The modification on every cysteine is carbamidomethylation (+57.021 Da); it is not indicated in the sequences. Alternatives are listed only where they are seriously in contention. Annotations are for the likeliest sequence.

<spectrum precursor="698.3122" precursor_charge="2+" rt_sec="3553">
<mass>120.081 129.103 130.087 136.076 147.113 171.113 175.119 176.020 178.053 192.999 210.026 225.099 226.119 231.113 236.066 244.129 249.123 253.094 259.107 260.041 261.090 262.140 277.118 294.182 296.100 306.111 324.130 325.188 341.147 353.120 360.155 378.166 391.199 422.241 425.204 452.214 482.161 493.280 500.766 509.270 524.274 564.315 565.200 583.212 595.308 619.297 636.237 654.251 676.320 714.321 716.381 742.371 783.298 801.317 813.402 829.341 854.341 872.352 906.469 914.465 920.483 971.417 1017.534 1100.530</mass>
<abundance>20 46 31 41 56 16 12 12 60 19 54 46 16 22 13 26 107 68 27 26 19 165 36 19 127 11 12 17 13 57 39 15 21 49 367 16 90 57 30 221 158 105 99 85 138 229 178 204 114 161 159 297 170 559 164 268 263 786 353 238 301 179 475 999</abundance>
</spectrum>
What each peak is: y1 = 147.113; y2 = 262.140; y3 = 425.204; y4 = 524.274; y5 = 595.308; y6 = 742.371; y8 = 914.465; y10 = 1100.530; y11^2 = 619.297; b2 = 296.100; b3 = 353.120; b4 = 482.161; b5 = 583.212; b6 = 654.251; b7 = 801.317; b8 = 872.352; b9 = 971.417; y1-H2O = 129.103; y1-NH3 = 130.087; y2-H2O = 244.129; b5-H2O = 565.200; b6-H2O = 636.237; b7-H2O = 783.298; b8-H2O = 854.341; internal AV = 171.113; internal HGE = 324.130; internal VYD = 378.166; internal TAFA = 391.199; F immonium = 120.081; Y immonium = 136.076
Best candidate: [+43.0058]-DHGETAFAVYDK (0.90)
Mods: carbamylation on the N-terminus
Precursor mass error: -0.3 ppm
Share of listed intensity explained: 65%
Bond coverage: 11 of 11
Taxon: Homo sapiens
Measured neutral mass: 1394.610 Da
Residues the ladder does not order: none

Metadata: The sample was obtained from Homo sapiens. Sample details: clinical group: ovarian cancer metastasis; extract: ECM enrichment, urea solubilization, trypsin digest. Proteolytic enzyme: trypsin. Spectra from Q Exactive.